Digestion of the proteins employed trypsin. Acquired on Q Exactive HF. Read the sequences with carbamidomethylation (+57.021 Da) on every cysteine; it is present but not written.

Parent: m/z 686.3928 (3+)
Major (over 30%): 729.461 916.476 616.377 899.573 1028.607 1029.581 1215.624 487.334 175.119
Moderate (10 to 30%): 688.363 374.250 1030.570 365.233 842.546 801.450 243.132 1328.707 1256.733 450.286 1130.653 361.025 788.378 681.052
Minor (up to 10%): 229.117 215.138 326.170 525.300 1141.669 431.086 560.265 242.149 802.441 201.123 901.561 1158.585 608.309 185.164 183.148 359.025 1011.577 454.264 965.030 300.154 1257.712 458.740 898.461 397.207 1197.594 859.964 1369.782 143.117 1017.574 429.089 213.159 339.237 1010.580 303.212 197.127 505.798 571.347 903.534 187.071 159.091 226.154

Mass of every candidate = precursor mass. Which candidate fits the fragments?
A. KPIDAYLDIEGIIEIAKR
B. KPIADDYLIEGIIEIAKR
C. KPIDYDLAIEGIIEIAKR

Best fit: A

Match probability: 99%
What each peak is:
  729.46 y6
  916.48 b8
  616.38 y5
  899.57 y8
  1028.61 y9
  1215.62 b11
  487.33 y4
  175.12 y1
  688.36 b6
  374.25 y3
  365.23 y6++
  842.55 y7
  801.45 b7
  243.13 internal IE
  1328.71 b12
  1256.73 y11
  450.29 y8++
  229.12 internal ID
  215.14 internal IE-CO
  326.17 internal PID
  525.30 b5
  560.27 internal PIDAY
  802.44 y14++
  201.12 internal ID-CO
  1158.59 b10
  608.31 b11++
  1011.58 y9-NH3
  454.26 b4
  965.03 y17++
  300.15 internal IDA
  458.74 b8++
  898.46 b8-H2O
  397.21 internal PIDA
  1197.59 b11-H2O
  859.96 y15++
  1369.78 y12
  339.24 b3
  1010.58 y9-H2O
  303.21 y2
  505.80 y9-H2O++
  571.35 y10++
  187.07 internal DA
  226.15 b2